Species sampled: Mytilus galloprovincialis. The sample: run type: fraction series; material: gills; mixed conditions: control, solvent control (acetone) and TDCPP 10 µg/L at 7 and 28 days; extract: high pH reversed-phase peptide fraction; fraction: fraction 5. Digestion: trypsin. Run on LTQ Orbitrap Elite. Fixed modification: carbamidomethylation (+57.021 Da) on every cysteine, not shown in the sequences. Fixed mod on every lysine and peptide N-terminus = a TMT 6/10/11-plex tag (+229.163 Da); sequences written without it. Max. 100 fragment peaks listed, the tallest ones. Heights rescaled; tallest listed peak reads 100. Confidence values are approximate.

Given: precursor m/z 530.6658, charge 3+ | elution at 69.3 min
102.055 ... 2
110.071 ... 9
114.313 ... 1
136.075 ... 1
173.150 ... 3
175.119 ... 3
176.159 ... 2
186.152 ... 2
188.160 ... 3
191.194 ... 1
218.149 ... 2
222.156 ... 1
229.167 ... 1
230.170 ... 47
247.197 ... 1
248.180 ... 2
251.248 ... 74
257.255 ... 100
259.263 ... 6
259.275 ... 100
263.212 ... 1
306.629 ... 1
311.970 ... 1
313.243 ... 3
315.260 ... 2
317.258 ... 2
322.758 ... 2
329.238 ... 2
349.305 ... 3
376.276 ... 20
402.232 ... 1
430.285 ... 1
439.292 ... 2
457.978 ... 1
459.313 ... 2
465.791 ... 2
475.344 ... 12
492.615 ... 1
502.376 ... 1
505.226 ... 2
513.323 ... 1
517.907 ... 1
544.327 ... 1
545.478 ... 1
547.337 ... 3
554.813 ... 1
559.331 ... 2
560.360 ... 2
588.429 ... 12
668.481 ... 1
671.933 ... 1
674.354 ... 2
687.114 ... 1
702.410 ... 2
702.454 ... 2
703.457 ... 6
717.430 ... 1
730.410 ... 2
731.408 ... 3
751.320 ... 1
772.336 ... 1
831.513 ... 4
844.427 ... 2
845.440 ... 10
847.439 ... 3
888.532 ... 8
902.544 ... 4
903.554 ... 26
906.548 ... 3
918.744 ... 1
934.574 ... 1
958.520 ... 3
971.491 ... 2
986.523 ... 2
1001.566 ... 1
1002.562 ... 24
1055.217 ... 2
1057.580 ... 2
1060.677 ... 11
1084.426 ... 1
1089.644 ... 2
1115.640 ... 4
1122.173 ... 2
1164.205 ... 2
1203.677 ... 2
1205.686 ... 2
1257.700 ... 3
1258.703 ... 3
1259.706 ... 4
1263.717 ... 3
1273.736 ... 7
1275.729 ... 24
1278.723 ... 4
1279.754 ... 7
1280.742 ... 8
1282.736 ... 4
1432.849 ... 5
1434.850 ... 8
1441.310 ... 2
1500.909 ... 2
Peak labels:
y(1) +K: 376.276
y(2) +V: 475.344
y(3) +I: 588.429
y(4) +D: 703.457
y(5) +Q: 831.513
y(6) +G: 888.532
b(2) +KD: 702.454
b(5) +GQD: 1002.562
b(6) +I: 1115.640
tag ion: 230.170
Rank 1: KDGQDIVK
Certainty: 90%
PTMs: only the fixed ones; Precursor error: -0.1 ppm; Explained intensity: 20%; Bonds covered: 6 of 7; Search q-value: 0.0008; Source protein: Receptor-interacting serine/threonine-protein kinase 5 (MGAL_10B022199, A0A8B6D3Z5); Species: Mytilus galloprovincialis